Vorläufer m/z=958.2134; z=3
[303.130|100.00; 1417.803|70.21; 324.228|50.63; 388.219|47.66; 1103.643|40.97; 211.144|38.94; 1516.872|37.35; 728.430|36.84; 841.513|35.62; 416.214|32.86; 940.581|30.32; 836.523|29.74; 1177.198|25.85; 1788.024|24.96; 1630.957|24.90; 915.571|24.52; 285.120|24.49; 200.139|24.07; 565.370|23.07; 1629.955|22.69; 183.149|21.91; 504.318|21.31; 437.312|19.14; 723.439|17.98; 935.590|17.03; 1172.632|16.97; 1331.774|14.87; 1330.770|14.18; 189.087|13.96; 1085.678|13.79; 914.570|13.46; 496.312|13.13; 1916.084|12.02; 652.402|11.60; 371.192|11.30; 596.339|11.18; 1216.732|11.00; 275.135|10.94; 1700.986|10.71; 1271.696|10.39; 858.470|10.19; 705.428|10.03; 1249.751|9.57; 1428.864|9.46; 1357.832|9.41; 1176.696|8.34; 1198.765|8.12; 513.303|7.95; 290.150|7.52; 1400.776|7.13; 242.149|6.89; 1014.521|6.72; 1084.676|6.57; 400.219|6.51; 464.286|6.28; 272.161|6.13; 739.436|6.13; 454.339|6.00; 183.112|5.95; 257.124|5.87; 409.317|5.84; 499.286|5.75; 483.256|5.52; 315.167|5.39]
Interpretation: unassigned

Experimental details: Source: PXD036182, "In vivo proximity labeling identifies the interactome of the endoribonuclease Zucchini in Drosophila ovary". Sample from Drosophila melanogaster. The proteins had been digested by trypsin. Which instrument and fragmentation? Orbitrap Eclipse and HCD.